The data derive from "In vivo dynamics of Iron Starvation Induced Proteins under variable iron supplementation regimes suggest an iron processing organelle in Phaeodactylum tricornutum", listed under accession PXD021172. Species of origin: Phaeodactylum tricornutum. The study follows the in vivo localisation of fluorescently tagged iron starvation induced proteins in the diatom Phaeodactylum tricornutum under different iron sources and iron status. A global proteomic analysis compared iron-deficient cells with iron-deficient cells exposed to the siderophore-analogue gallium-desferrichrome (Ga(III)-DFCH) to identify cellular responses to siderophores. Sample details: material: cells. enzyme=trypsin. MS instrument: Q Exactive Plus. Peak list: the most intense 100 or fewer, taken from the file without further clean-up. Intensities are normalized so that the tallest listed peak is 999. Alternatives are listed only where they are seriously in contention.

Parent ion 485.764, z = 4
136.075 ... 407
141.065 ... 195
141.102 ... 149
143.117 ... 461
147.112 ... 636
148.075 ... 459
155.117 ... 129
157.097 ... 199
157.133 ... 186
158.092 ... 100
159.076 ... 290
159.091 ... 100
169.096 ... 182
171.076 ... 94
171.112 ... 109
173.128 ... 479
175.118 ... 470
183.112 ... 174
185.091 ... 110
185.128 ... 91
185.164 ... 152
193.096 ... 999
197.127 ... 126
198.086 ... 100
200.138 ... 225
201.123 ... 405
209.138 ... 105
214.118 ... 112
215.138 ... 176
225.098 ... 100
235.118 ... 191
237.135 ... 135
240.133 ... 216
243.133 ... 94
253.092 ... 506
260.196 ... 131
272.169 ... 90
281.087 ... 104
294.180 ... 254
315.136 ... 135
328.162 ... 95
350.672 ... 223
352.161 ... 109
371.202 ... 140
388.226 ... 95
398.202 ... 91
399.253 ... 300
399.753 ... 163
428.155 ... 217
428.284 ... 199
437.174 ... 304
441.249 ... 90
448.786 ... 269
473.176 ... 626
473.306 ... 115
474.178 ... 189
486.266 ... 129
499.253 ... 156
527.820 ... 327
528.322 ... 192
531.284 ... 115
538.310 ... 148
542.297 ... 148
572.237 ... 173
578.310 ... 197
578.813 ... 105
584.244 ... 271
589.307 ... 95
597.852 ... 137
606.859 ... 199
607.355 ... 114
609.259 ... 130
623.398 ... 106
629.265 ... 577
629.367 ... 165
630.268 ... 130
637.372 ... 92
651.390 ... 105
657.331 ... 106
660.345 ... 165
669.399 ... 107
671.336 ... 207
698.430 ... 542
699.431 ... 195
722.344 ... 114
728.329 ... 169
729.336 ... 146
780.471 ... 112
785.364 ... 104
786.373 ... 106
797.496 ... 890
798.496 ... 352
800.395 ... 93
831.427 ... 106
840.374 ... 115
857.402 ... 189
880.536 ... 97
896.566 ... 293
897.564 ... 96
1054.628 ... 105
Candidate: [+57.0215]-YDHVGVGTGTVVNRPAIK
Certainty: uncertain, 45%
Close rivals: YDH[+57.0215]VGVGTGTVVNRPAIK, outside chance, 20%; YD[+57.0215]HVGVGTGTVVNRPAIK, outside chance, 10%
The site of the modification is ambiguous.
Neutral mass: 1939.027 Da
Peak identities, taking the likeliest candidate: {"147.112": "y(1)", "260.196": "y(2)", "428.284": "y(4)", "698.430": "y(6)", "797.496": "y(7)", "399.253": "y(7)^2", "896.566": "y(8)", "448.786": "y(8)^2", "1054.628": "y(10)", "527.820": "y(10)^2", "606.859": "y(12)^2", "473.176": "b(3)", "572.237": "b(4)", "629.265": "b(5)", "315.136": "b(5)^2", "728.329": "b(6)", "785.364": "b(7)", "780.471": "y(7)-NH3", "597.852": "y(12)-H2O^2", "193.096": "a(1)", "214.118": "int. GVG", "352.161": "int. DHV", "136.075": "immonium Y", "399.753": "y(7)^2 13C", "474.178": "b(3) 13C", "528.322": "y(10)^2 13C", "607.355": "y(12)^2 13C", "630.268": "b(5) 13C", "699.431": "y(6) 13C", "729.336": "b(6) 13C", "786.373": "b(7) 13C", "798.496": "y(7) 13C", "897.564": "y(8) 13C"}